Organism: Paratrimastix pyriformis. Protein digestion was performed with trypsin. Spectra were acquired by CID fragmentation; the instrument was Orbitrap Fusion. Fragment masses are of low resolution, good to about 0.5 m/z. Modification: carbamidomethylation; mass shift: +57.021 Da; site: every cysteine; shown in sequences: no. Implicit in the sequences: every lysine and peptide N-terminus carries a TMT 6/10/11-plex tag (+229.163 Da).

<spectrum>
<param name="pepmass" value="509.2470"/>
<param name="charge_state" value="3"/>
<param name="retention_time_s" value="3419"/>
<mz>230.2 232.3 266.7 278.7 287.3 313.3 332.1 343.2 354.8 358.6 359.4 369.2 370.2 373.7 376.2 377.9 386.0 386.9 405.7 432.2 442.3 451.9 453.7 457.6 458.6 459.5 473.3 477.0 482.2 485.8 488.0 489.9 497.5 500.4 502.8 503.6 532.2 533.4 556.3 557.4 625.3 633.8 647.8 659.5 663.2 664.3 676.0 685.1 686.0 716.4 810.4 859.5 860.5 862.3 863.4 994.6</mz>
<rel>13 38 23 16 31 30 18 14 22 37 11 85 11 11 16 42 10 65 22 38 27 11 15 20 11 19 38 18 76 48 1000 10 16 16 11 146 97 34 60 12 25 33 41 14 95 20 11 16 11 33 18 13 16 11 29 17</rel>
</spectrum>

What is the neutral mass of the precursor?
1524.719 Da, found by subtracting 1.00728 from the m/z and multiplying the difference by 3.

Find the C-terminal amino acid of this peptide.
That is arginine (R).

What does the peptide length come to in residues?
It has 10 residues.

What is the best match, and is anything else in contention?
LVNCM[+15.9949]MYHGR
Conf.: confident
Close rivals: none found

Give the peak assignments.
369.2 (y3) | 532.2 (y4) | 266.7 (y4++) | 663.2 (y5) | 405.7 (y6++) | 485.8 (y7++) | 442.3 (b2) | 556.3 (b3) | 716.4 (b4) | 863.4 (b5) | 432.2 (b5++) | 647.8 (b8++) | 503.6 (prec-H2O+++) | 370.2 (y3 iso1) | 533.4 (y4 iso1) | 557.4 (b3 iso1) | 664.3 (y5 iso1)

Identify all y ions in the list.
y3, y4, y5, y6 and y7.

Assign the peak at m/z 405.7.
The peak at m/z 405.7 is assigned to y6++, which represents the last 6 residues (MMYHGR), charge 2+.

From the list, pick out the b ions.
b2, b3, b4, b5 and b8.

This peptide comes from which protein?
40S ribosomal protein S5-2 (PAPYR_2054, A0ABQ8UT22), residues 61 to 70.